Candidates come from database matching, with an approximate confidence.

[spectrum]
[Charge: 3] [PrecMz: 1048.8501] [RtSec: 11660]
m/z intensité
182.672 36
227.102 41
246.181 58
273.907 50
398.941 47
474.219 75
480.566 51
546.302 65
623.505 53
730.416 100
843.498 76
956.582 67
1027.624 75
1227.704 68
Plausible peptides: {"LYGM(ox)DVANASMYDGASALAEAALIALNVTGR": "35%", "LYGMDVANASM(ox)YDGASALAEAALIALNVTGR": "25%"}
These differ only in where the modification sits.
Measured neutral mass: 3143.528 Da
Fragment annotation, taking the likeliest candidate:
546.302,y5
730.416,y7
843.498,y8
956.582,y9
1027.624,y10
1227.704,y12

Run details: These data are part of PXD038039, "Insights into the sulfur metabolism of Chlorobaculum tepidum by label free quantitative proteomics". The origin of the sample is Chlorobaculum tepidum TLS. Conditions of this sample: material: whole cell lysate; time: 40 hours post incubation. The peptides come from proteins digested with trypsin. Ion dissociation was performed by HCD.